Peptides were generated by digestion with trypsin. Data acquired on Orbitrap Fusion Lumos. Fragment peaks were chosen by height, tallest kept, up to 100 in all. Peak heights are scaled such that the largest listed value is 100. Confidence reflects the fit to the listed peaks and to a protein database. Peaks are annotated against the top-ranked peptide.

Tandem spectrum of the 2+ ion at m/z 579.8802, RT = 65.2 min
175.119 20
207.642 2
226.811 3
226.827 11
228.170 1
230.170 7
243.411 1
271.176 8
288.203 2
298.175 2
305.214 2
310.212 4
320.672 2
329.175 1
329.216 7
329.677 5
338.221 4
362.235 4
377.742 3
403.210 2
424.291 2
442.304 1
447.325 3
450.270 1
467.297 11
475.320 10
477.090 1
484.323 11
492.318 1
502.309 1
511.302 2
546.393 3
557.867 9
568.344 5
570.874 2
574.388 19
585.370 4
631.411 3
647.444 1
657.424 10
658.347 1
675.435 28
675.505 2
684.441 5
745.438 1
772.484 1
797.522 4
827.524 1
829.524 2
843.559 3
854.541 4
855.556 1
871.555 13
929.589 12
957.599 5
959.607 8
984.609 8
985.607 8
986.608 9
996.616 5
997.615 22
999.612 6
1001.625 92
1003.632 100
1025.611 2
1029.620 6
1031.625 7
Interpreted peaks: 175.119: y1+; 288.203: y2+; 484.323: y4+; 585.370: y5+; 684.441: y6+; 797.522: y7+; 362.235: b1+; 475.320: b2+; 574.388: b3+; 675.435: b4+; 772.484: b5+; 871.555: b6+; 271.176: y2-NH3+; 467.297: y4-NH3+; 568.344: y5-NH3+; 657.424: b4-H2O+; 447.325: a2+; 546.393: a3+; 647.444: a4+; 843.559: a6+; 570.874: parent-H2O++; 298.175: int. VTP; 310.212: int. PVL; 305.214: cleaved tag
Ranked matches:
1. (tmtpro)-GLVTPVLR (confidence 99%)
PTMs: a TMTpro tag on the N-terminus; Elemental formula: C47[13C]7H96N12[15N]2O13; Calculated mass: 1157.7457 Da; Precursor error: +0.1 ppm; Explained intensity: 32%; Backbone bonds with an ion: 7 of 7; Neutral mass: 1157.746 Da; Residues whose order the peaks leave open: none